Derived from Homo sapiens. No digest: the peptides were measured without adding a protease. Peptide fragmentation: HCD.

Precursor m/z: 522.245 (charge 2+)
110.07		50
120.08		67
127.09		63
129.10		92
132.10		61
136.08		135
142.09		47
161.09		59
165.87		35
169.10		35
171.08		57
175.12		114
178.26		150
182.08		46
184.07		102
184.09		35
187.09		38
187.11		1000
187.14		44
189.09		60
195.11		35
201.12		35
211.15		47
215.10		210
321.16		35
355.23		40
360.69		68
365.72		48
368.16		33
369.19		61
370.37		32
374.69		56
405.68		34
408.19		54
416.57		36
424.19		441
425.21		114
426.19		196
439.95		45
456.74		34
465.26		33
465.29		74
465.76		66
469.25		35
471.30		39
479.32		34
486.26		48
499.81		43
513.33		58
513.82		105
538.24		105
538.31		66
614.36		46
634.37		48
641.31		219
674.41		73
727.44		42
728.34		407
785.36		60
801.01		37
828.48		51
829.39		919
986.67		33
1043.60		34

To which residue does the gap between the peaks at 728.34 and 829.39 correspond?
A residue mass of 101.05, that of threonine (T), matches the observed gap of 101.05.

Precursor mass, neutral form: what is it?
1042.475 Da, obtained as 2 × (m/z − 1.00728).

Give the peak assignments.
175.12 = y1 +R | 425.21 = y3 +SY | 641.31 = y5 +CI | 321.16 = y5++ | 728.34 = y6 +S | 829.39 = y7 +T | 215.10 = b2 +DV | 408.19 = y3-NH3 | 187.11 = a2 | 161.09 = internal TS-CO | 171.08 = internal TS-H2O | 189.09 = internal TS | 201.12 = internal VT | 136.08 = immonium Y

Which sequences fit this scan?
DVTSCISYR (99%)

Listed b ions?
b2.

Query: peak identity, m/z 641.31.
m/z 641.31 is labelled y5, which refers to the last 5 residues (CISYR), charge 1+.

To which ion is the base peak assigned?
Ion: a2. m/z: 187.11. Corresponds to the first 2 residues (DV), charge 1+, minus CO.